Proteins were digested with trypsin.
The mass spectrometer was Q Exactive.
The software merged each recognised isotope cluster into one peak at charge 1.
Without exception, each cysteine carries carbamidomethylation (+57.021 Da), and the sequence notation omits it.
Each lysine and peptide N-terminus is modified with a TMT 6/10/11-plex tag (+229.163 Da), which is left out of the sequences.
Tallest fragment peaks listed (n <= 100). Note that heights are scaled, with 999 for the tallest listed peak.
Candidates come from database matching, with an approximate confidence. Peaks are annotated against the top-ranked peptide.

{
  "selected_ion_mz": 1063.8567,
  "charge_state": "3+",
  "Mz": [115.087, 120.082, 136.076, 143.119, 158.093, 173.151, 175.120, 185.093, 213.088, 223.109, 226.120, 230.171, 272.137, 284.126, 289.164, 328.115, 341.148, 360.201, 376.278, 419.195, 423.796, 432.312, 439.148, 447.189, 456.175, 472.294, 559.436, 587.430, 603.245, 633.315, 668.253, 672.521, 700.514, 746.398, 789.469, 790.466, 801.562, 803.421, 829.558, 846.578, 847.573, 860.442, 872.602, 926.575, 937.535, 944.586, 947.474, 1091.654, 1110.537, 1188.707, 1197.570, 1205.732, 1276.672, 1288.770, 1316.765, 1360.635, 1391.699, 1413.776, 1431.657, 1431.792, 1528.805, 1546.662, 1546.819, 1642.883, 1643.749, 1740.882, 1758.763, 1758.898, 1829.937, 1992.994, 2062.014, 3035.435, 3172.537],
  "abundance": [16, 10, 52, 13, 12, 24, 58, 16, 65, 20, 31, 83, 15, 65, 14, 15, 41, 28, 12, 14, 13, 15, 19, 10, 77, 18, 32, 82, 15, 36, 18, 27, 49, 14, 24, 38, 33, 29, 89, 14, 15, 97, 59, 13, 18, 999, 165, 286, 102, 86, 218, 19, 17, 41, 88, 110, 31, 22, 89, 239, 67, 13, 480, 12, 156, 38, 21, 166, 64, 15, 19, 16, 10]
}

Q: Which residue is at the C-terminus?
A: The residue is arginine (R).

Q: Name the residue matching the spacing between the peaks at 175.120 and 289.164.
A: Difference 114.044, in line with asparagine (N) (residue mass 114.043).

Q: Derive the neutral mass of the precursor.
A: Computed: 3188.548 Da. Method: (m/z − 1.00728) × 3.

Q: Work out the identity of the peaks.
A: y1 +R at 175.120; y2 +N at 289.164; y3 +A at 360.201; y5 +CL at 633.315; y6 +L at 746.398; y7 +G at 803.421; y8 +G at 860.442; y9 +S at 947.474; y10 +Y at 1110.537; y11 +S at 1197.570; y12 +Y at 1360.635; y15 +PDA at 1643.749; b1 +K at 587.430; b2 +L at 700.514; b3 +E at 829.558; b4 +D at 944.586; b5 +F at 1091.654; b6 +P at 1188.707; b7 +Q at 1316.765; b8 +D at 1431.792; b9 +D at 1546.819; b11 +PD at 1758.898; b12 +A at 1829.937; b13 +Y at 1992.994; y1-NH3 at 158.093; y2-NH3 at 272.137; b4-H2O at 926.575; b8-H2O at 1413.776; b9-H2O at 1528.805; b11-H2O at 1740.882; b14-H2O at 2062.014; a1 at 559.436; a2 at 672.521; a3 at 801.562; a7 at 1288.770; int(DP-CO) at 185.093; int(DP) at 213.088; int(PQ) at 226.120; int(PDA) at 284.126; int(DDP) at 328.115; int(PQD) at 341.148; int(PDAY) at 447.189; int(PQDD) at 456.175; int(PQDDPD) at 668.253; immonium F at 120.082; immonium Y at 136.076; tag ion at 230.171

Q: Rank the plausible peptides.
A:
  KLEDFPQDDPDAYSYSGGLCLANR (almost certain)

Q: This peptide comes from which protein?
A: Serine protein kinase (prkA, Q0K3C7), residues 229 to 252.

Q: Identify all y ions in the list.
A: y1, y2, y3, y5, y6, y7, y8, y9, y10, y11, y12 and y15.